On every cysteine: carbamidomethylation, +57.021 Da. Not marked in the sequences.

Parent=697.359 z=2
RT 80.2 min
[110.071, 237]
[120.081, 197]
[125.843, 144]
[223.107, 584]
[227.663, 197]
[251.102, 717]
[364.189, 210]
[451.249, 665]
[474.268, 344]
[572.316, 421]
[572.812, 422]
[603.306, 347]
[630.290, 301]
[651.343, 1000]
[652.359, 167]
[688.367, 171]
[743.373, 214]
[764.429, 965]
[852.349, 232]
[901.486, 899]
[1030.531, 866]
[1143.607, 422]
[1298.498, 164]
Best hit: SYIEHIFEISR
Confidence: 99%
Modified residues: none
Chemical formula: C64H96N16O19
Monoisotopic mass: 1392.7038 Da
Intensity explained: 84%
Bond coverage: 5 of 10
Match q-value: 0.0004
Observed mass: 1392.703 Da
Stretches of unproven order: S1-Y2, F7-R11
Fragment matches:
[110.071, 237] [immonium H]
[120.081, 197] [immonium F]
[125.843, 144] [?]
[223.107, 584] [a2]
[227.663, 197] [?]
[251.102, 717] [b2]
[364.189, 210] [b3]
[451.249, 665] [y7++]
[474.268, 344] [?]
[572.316, 421] [y9++]
[572.812, 422] [y9++ isotope]
[603.306, 347] [?]
[630.290, 301] [b5]
[651.343, 1000] [y5]
[652.359, 167] [?]
[688.367, 171] [p-H2O++]
[743.373, 214] [b6]
[764.429, 965] [y6]
[852.349, 232] [?]
[901.486, 899] [y7]
[1030.531, 866] [y8]
[1143.607, 422] [y9]
[1298.498, 164] [?]

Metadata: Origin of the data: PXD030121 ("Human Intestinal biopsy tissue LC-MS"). Sampled organism(s): Homo sapiens. The sample: material: colon biopsy tissue; clinical group: severe ulcerative colitis; treatment: none (no infliximab history). Proteolytic enzyme: trypsin. Note that the data were acquired on Orbitrap Exploris 480 with HCD fragmentation.